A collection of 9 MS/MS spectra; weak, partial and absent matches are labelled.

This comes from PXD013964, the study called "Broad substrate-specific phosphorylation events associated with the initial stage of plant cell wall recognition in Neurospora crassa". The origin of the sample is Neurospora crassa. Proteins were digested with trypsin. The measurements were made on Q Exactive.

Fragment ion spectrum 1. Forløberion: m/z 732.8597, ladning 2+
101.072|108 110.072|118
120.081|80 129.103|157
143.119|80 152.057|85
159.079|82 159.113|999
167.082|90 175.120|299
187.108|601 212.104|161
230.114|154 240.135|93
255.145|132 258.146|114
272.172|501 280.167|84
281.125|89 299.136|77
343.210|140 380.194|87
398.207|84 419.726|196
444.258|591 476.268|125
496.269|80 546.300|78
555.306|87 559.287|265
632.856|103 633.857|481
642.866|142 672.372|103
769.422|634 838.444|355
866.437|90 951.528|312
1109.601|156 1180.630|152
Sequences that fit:
1. SVAGTLS(ph)PIDTAPR, firm
Fragment ions:
101.072|108[?] 110.072|118[?]
120.081|80[?] 129.103|157[?]
143.119|80[?] 152.057|85[?]
159.079|82[?] 159.113|999[a2]
167.082|90[?] 175.120|299[y1]
187.108|601[b2] 212.104|161[internal AGT-H2O]
230.114|154[internal AGT] 240.135|93[b3-H2O]
255.145|132[y2-NH3] 258.146|114[b3]
272.172|501[y2] 280.167|84[?]
281.125|89[?] 299.136|77[?]
343.210|140[y3] 380.194|87[?]
398.207|84[b5-H2O] 419.726|196[y8-H3PO4^2]
444.258|591[y4] 476.268|125[y9-H3PO4^2]
496.269|80[?] 546.300|78[?]
555.306|87[y11-H3PO4^2] 559.287|265[y5]
632.856|103[?] 633.857|481[?]
642.866|142[?] 672.372|103[y6]
769.422|634[y7] 838.444|355[y8-H3PO4]
866.437|90[?] 951.528|312[y9-H3PO4]
1109.601|156[y11-H3PO4] 1180.630|152[y12-H3PO4]

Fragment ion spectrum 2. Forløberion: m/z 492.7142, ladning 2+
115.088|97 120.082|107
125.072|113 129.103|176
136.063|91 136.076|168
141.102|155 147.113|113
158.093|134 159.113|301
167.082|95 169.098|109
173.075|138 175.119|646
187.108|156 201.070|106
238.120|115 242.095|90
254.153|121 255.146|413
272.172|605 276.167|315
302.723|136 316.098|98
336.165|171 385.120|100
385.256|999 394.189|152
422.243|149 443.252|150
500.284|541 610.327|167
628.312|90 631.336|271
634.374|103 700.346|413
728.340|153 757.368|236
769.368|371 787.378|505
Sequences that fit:
1. VSS(ph)MDLPR, firm
Fragment ions:
115.088|97[?] 120.082|107[?]
125.072|113[?] 129.103|176[?]
136.063|91[?] 136.076|168[?]
141.102|155[?] 147.113|113[?]
158.093|134[y1-NH3] 159.113|301[a2]
167.082|95[?] 169.098|109[b2-H2O]
173.075|138[?] 175.119|646[y1]
187.108|156[b2] 201.070|106[?]
238.120|115[?] 242.095|90[?]
254.153|121[?] 255.146|413[y2-NH3]
272.172|605[y2] 276.167|315[?]
302.723|136[?] 316.098|98[?]
336.165|171[?] 385.120|100[?]
385.256|999[y3] 394.189|152[y7-H3PO4^2]
422.243|149[?] 443.252|150[?]
500.284|541[y4] 610.327|167[?]
628.312|90[?] 631.336|271[?]
634.374|103[?] 700.346|413[y6-H3PO4]
728.340|153[?] 757.368|236[?]
769.368|371[?] 787.378|505[y7-H3PO4]

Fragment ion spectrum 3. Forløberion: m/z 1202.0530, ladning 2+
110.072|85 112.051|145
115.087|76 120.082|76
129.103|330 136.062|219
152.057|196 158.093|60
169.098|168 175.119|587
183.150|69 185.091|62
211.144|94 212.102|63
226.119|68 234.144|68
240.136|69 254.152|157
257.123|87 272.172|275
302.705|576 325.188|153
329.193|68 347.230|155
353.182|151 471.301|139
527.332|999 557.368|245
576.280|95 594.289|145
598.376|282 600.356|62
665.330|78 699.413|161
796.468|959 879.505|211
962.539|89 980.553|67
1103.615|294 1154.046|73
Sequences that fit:
1. QAGLGTT(ph)ASNTSGVTT(ph)PTAPAAIR, speculative
2. QAGLGT(ph)TASNTSGVTT(ph)PTAPAAIR, speculative
3. QAGLGTTAS(ph)NTSGVTT(ph)PTAPAAIR, speculative
4. QAGLGTTASNTS(ph)GVTT(ph)PTAPAAIR, speculative
The fragments leave the site open.
Fragment ions (best match):
110.072|85[?] 112.051|145[?]
115.087|76[?] 120.082|76[?]
129.103|330[?] 136.062|219[?]
152.057|196[?] 158.093|60[y1-NH3]
169.098|168[internal AP] 175.119|587[y1]
183.150|69[?] 185.091|62[?]
211.144|94[?] 212.102|63[?]
226.119|68[?] 234.144|68[?]
240.136|69[internal APA] 254.152|157[?]
257.123|87[b3] 272.172|275[?]
302.705|576[?] 325.188|153[?]
329.193|68[?] 347.230|155[?]
353.182|151[b4-NH3] 471.301|139[?]
527.332|999[y5] 557.368|245[?]
576.280|95[?] 594.289|145[?]
598.376|282[y6] 600.356|62[?]
665.330|78[?] 699.413|161[y7]
796.468|959[y8] 879.505|211[y9-H3PO4]
962.539|89[?] 980.553|67[y10-H3PO4]
1103.615|294[?] 1154.046|73[?]

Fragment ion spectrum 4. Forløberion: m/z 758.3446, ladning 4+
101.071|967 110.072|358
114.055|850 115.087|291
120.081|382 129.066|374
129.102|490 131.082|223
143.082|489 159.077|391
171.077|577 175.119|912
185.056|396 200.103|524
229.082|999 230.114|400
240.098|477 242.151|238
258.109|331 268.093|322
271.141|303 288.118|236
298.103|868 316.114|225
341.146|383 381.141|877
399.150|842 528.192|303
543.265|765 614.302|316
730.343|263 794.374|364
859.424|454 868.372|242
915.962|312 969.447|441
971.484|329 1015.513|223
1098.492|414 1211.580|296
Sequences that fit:
1. (ac)-ADSTEQSAAAQLLQQHLETAS(ph)NAGSSHR, tentative
2. (ac)-ADSTEQSAAAQLLQQHLET(ph)ASNAGSSHR, tentative
The fragments leave the site open.
Fragment ions (best match):
101.071|967[imm. Q] 110.072|358[imm. H]
114.055|850[b1] 115.087|291[internal AA-CO]
120.081|382[?] 129.066|374[internal AG]
129.102|490[?] 131.082|223[internal SA-CO]
143.082|489[internal AA] 159.077|391[internal SA]
171.077|577[?] 175.119|912[y1]
185.056|396[?] 200.103|524[internal AQ]
229.082|999[b2] 230.114|400[internal SAA]
240.098|477[internal EQ-H2O] 242.151|238[internal QL]
258.109|331[internal EQ] 268.093|322[?]
271.141|303[internal AAQ] 288.118|236[a3]
298.103|868[b3-H2O] 316.114|225[b3]
341.146|383[?] 381.141|877[?]
399.150|842[b4-H2O] 528.192|303[b5-H2O]
543.265|765[y5] 614.302|316[y6]
730.343|263[?] 794.374|364[?]
859.424|454[y16-H3PO4^2] 868.372|242[?]
915.962|312[y17-H3PO4^2] 969.447|441[y10-H3PO4]
971.484|329[?] 1015.513|223[y19-H3PO4^2]
1098.492|414[y11-H3PO4] 1211.580|296[y12-H3PO4]

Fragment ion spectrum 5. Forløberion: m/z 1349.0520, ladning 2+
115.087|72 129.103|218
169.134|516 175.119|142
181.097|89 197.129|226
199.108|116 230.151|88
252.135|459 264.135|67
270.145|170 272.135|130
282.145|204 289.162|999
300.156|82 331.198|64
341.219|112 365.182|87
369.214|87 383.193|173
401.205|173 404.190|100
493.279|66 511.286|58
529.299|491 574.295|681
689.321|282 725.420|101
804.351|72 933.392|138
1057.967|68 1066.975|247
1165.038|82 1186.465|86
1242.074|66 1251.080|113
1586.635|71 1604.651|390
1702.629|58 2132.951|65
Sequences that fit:
1. ATPVPTTTKPASYS(ph)S(ph)DEDDGIDNR, speculative
2. ATPVPTTTKPAS(ph)YSS(ph)DEDDGIDNR, speculative
3. ATPVPTTTKPASY(ph)S(ph)SDEDDGIDNR, speculative
4. ATPVPTTTKPASY(ph)SS(ph)DEDDGIDNR, speculative
The fragments leave the site open.
Fragment ions (best match):
115.087|72[?] 129.103|218[?]
169.134|516[internal PV-CO] 175.119|142[y1]
181.097|89[internal TP-H2O] 197.129|226[internal PV]
199.108|116[internal TP] 230.151|88[internal TK]
252.135|459[b3-H2O] 264.135|67[?]
270.145|170[b3] 272.135|130[y2-NH3]
282.145|204[internal PTT-H2O] 289.162|999[y2]
300.156|82[internal PTT] 331.198|64[internal TTK]
341.219|112[a4] 365.182|87[?]
369.214|87[b4] 383.193|173[?]
401.205|173[internal PTTT] 404.190|100[y3]
493.279|66[?] 511.286|58[?]
529.299|491[internal PTTTK] 574.295|681[y5]
689.321|282[y6] 725.420|101[?]
804.351|72[y7] 933.392|138[y8]
1057.967|68[?] 1066.975|247[?]
1165.038|82[?] 1186.465|86[?]
1242.074|66[?] 1251.080|113[?]
1586.635|71[?] 1604.651|390[?]
1702.629|58[y15-H3PO4] 2132.951|65[?]

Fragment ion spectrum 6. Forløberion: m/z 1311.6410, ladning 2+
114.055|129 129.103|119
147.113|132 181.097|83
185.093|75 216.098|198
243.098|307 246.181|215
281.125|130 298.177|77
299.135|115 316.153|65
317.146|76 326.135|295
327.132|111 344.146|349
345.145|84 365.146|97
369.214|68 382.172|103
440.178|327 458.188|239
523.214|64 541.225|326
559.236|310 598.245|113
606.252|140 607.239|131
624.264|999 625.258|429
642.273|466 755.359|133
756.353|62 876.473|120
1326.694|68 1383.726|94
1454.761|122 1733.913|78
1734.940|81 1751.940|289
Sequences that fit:
1. (ac)-AETNTTIPTVAGPISEVRSS(ph)QDVK, speculative
2. (ac)-AETNTTIPTVAGPISEVRS(ph)SQDVK, speculative
3. (ac)-AETNTTIPTVAGPIS(ph)EVRSSQDVK, speculative
The fragments leave the site open.
Fragment ions (best match):
114.055|129[b1] 129.103|119[y1-H2O]
147.113|132[y1] 181.097|83[?]
185.093|75[?] 216.098|198[internal TN]
243.098|307[b2] 246.181|215[y2]
281.125|130[?] 298.177|77[internal PTV]
299.135|115[internal TNT-H2O] 316.153|65[a3]
317.146|76[internal TNT] 326.135|295[b3-H2O]
327.132|111[?] 344.146|349[b3]
345.145|84[?] 365.146|97[?]
369.214|68[internal PTVA] 382.172|103[?]
440.178|327[b4-H2O] 458.188|239[b4]
523.214|64[?] 541.225|326[b5-H2O]
559.236|310[b5] 598.245|113[?]
606.252|140[?] 607.239|131[?]
624.264|999[?] 625.258|429[?]
642.273|466[b6-H2O] 755.359|133[b7-H2O]
756.353|62[?] 876.473|120[y17-H3PO4^2]
1326.694|68[y12-H3PO4] 1383.726|94[y13-H3PO4]
1454.761|122[y14-H3PO4] 1733.913|78[?]
1734.940|81[?] 1751.940|289[y17-H3PO4]

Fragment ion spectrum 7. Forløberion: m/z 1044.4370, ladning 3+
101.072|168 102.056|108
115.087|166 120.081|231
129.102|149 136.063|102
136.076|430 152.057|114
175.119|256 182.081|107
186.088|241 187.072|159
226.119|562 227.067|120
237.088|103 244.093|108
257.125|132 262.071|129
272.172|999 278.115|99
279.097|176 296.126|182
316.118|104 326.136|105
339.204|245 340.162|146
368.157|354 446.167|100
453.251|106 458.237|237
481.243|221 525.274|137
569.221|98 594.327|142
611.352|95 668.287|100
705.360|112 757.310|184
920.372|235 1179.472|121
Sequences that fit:
1. QQQLLLEAAGGEDGEDAEMQYDS(ph)DGEPR, good
Fragment ions:
101.072|168[a1] 102.056|108[imm. E]
115.087|166[?] 120.081|231[?]
129.102|149[?] 136.063|102[?]
136.076|430[imm. Y] 152.057|114[?]
175.119|256[y1] 182.081|107[?]
186.088|241[internal AGG] 187.072|159[internal GE]
226.119|562[?] 227.067|120[?]
237.088|103[?] 244.093|108[internal GGE]
257.125|132[b2] 262.071|129[?]
272.172|999[y2] 278.115|99[?]
279.097|176[internal YD] 296.126|182[?]
316.118|104[?] 326.136|105[?]
339.204|245[?] 340.162|146[?]
368.157|354[b3-NH3] 446.167|100[?]
453.251|106[?] 458.237|237[y4]
481.243|221[b4-NH3] 525.274|137[?]
569.221|98[?] 594.327|142[b5-NH3]
611.352|95[b5] 668.287|100[?]
705.360|112[?] 757.310|184[y7-H3PO4]
920.372|235[y8-H3PO4] 1179.472|121[y10-H3PO4]

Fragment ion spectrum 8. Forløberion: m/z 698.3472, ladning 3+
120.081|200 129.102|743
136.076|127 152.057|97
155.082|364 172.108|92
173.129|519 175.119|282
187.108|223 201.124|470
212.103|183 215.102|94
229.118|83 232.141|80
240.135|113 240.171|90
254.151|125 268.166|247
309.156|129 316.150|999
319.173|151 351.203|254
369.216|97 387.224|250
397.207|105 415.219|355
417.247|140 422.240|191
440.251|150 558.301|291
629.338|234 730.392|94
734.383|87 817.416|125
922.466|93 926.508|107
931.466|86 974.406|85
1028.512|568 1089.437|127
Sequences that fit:
1. SLDVIPGLTAPNSTAGS(ph)ISGR, firm
Fragment ions:
120.081|200[?] 129.102|743[?]
136.076|127[?] 152.057|97[?]
155.082|364[internal PG] 172.108|92[?]
173.129|519[a2] 175.119|282[y1]
187.108|223[internal DV-CO] 201.124|470[b2]
212.103|183[internal PN] 215.102|94[internal DV]
229.118|83[internal LD] 232.141|80[y2]
240.135|113[?] 240.171|90[?]
254.151|125[?] 268.166|247[internal IPG]
309.156|129[?] 316.150|999[b3]
319.173|151[y3] 351.203|254[?]
369.216|97[internal PGLT] 387.224|250[a4]
397.207|105[b4-H2O] 415.219|355[b4]
417.247|140[?] 422.240|191[?]
440.251|150[internal PGLTA] 558.301|291[y6-H3PO4]
629.338|234[y7-H3PO4] 730.392|94[y8-H3PO4]
734.383|87[y16-H3PO4^2] 817.416|125[y9-H3PO4]
922.466|93[?] 926.508|107[?]
931.466|86[y10-H3PO4] 974.406|85[?]
1028.512|568[y11-H3PO4] 1089.437|127[?]

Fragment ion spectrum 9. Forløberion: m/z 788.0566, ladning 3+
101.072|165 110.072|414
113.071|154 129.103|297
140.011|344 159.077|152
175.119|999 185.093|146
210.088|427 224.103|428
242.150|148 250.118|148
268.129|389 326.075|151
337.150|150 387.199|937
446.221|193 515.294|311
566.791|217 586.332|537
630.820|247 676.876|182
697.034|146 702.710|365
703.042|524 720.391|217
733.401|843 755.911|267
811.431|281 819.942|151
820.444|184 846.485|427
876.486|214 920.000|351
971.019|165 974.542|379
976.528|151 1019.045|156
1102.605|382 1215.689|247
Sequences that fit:
1. ASS(ph)PTSLQASHLQQLFAKPDR, good
Fragment ions:
101.072|165[imm. Q] 110.072|414[imm. H]
113.071|154[?] 129.103|297[?]
140.011|344[?] 159.077|152[b2]
175.119|999[y1] 185.093|146[?]
210.088|427[?] 224.103|428[?]
242.150|148[internal LQ] 250.118|148[?]
268.129|389[?] 326.075|151[b3]
337.150|150[?] 387.199|937[y3]
446.221|193[?] 515.294|311[y4]
566.791|217[?] 586.332|537[y5]
630.820|247[?] 676.876|182[y11^2]
697.034|146[?] 702.710|365[?]
703.042|524[?] 720.391|217[y12^2]
733.401|843[y6] 755.911|267[y13^2]
811.431|281[y14-NH3^2] 819.942|151[y14^2]
820.444|184[y14^2+i] 846.485|427[y7]
876.486|214[y15^2] 920.000|351[y16^2]
971.019|165[?] 974.542|379[y8]
976.528|151[?] 1019.045|156[y18^2]
1102.605|382[y9] 1215.689|247[y10]